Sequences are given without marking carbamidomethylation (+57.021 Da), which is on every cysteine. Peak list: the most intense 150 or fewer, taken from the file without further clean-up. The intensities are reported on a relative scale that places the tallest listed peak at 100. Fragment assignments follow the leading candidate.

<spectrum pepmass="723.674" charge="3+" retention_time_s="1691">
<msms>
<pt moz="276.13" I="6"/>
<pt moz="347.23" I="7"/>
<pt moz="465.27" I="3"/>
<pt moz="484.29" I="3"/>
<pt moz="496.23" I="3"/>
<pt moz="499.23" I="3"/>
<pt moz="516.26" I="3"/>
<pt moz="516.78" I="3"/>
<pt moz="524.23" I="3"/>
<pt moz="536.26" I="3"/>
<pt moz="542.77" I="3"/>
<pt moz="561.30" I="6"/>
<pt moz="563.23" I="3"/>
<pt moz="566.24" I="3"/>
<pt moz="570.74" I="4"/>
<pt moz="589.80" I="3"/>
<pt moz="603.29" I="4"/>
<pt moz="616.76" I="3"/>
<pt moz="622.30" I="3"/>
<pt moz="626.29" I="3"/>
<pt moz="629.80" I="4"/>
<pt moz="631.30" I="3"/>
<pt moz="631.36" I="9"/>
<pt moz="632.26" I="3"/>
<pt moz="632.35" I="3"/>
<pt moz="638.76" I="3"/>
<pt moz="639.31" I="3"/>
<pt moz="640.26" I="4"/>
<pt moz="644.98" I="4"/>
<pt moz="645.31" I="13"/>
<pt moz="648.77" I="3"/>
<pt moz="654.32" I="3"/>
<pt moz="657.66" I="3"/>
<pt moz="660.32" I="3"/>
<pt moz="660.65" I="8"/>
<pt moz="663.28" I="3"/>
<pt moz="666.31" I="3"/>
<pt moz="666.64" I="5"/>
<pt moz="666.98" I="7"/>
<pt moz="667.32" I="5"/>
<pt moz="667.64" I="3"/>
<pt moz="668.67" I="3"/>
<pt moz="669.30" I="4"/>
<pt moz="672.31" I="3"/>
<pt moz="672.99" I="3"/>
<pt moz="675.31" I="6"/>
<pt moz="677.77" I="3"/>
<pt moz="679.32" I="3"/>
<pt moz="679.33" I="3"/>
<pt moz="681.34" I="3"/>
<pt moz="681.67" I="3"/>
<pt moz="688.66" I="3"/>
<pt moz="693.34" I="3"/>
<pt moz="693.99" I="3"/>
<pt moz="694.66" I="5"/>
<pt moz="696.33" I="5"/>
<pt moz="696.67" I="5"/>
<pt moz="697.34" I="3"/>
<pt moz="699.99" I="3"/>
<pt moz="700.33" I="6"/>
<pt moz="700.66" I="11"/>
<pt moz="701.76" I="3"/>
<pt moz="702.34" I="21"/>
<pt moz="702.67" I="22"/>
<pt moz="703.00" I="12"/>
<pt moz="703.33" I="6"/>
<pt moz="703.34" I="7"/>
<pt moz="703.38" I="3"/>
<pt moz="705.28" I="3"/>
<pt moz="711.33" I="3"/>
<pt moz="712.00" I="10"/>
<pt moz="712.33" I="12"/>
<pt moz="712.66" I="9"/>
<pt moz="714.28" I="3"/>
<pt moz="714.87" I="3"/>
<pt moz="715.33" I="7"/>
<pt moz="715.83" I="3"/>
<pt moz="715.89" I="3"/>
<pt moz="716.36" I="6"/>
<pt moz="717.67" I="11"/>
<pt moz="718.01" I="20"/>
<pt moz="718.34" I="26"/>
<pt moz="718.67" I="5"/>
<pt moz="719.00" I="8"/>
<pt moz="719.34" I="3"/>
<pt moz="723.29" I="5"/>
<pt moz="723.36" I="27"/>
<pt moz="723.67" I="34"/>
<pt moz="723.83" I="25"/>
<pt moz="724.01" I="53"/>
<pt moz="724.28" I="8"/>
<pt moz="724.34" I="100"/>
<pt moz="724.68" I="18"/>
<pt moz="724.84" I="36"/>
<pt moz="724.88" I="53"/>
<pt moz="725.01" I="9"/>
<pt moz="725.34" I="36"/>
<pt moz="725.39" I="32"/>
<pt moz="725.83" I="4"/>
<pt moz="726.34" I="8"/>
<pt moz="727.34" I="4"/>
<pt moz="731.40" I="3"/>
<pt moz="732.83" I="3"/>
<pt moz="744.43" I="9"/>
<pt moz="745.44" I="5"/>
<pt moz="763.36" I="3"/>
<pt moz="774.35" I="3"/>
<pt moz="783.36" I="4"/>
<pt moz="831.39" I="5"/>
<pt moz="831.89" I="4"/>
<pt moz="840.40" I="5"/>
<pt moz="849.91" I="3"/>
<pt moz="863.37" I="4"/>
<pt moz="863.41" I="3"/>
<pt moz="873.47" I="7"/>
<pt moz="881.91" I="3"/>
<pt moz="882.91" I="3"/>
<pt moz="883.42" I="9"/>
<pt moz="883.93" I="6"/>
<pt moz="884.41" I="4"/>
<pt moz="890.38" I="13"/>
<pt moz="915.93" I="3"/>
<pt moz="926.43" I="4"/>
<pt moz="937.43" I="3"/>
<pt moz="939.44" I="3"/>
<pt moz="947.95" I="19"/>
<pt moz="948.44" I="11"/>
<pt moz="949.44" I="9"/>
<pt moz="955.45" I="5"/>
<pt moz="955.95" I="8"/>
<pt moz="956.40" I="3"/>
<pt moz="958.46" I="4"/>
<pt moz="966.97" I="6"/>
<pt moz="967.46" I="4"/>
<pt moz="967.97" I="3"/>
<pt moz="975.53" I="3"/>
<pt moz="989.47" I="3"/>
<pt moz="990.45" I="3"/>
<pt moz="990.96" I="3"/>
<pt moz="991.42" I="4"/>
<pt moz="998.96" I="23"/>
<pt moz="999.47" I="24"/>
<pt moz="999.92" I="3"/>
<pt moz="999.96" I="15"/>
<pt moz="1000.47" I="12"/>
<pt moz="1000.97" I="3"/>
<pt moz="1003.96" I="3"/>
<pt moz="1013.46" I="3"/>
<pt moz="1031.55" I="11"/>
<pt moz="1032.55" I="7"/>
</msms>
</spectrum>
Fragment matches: y3 +SLK = 347.23, y4 +H = 484.29, y5 +F = 631.36, y6 +I = 744.43, y7 +E = 873.47, y9 +GT = 1031.55, y10^2 +M(ox) = 589.80, y14^2 = 831.39, y15^2 +T = 881.91, y16^2 +F = 955.45, y17^2 +S = 998.96, y17^3 = 666.31, b6 = 645.31, b8 +AM(ox) = 863.37, b9 +Q = 991.42, b9^2 = 496.23, b12^2 +M(ox)GT = 648.77, y15-64^2 = 849.91, y17-64^2 = 966.97, y17-17^2 = 990.45, b12-17^2 = 640.26, p-64^3 = 702.34, p-18^3 = 717.67, p-17^3 = 718.01, p^3 = 723.67, p-64^3 iso1 = 702.67, p-64^3 iso2 = 703.00, p-64^3 iso3 = 703.33, p-64^3 iso3 = 703.34, p-17^3 iso1 = 718.34, p-17^3 iso2 = 718.67, p-17^3 iso3 = 719.00, p^3 iso1 = 724.01, p^3 iso2 = 724.34, p^3 iso3 = 724.68, y6 iso1 = 745.44, y14^2 iso1 = 831.89, y16^2 iso1 = 955.95, y17-64^2 iso1 = 967.46, y17-64^2 iso2 = 967.97, y17^2 iso1 = 999.47, y17^2 iso2 = 999.96, y17^2 iso3 = 1000.47, y9 iso1 = 1032.55
Putative peptide: ATSFTHAM(ox)QM(ox)GTEIFHSLK, near certain, 99%
PTMs: oxidation on M8 and oxidation on M10; Molecular formula: C94H145N25O30S2; Calculated monoisotopic mass: 2168.0031 Da; Matched intensity: 46%; Bond coverage: 13 of 18; Measured neutral mass: 2168.000 Da

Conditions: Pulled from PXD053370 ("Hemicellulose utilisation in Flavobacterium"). Sample from Flavobacterium sp. F52. The sample: material: whole cells; medium: minimal A medium with glucose. The protein sample was treated with trypsin for digestion. These spectra were measured on Orbitrap Fusion.